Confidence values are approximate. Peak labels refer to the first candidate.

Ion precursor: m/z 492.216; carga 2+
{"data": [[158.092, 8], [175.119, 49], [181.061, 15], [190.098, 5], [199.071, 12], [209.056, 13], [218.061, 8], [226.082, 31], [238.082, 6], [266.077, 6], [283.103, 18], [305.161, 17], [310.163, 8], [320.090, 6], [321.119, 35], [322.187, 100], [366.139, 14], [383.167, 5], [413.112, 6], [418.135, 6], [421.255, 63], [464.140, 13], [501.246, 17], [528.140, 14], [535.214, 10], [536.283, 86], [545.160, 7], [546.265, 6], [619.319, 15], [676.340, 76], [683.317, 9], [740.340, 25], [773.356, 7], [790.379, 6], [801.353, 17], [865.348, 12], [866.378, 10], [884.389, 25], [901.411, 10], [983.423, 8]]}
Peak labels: 175.12 = y1 +R | 322.19 = y2 +F | 421.26 = y3 +V | 536.28 = y4 +D | 683.32 = y5 +M[+15.9949] | 740.34 = y6 +G | 158.09 = y1-NH3 | 305.16 = y2-NH3 | 619.32 = y5-CH4SO | 676.34 = y6-CH4SO | 790.38 = y7-CH4SO | 226.08 = b2-H2O | 283.10 = b3-H2O | 545.16 = b5-H2O | 983.42 = prec | 320.09 = internal GM[+15.9949]D
Peptide: ENGM[+15.9949]DVFR [very strong]
Molecular formula: C40H62N12O15S | Theoretical neutral mass: 982.4178 Da | Backbone bonds with an ion: 6 of 7 | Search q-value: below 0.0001 | Protein: Pyruvate carboxylase, mitochondrial (PC, P11498) | Position in protein: 668-675 | Organism: Homo sapiens | Neutral mass: 982.417 Da | Order not fixed by the main ion series: E1-N2

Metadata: In terms of species, the sample is from Homo sapiens. Recorded for this sample: material: cells; extract: streptavidin pull-down of biotinylated proteins. Proteolytic enzyme: trypsin. The experiment used Q Exactive HF as its mass spectrometer. Where isotope peaks gave a fragment's charge, it was converted to its singly charged m/z.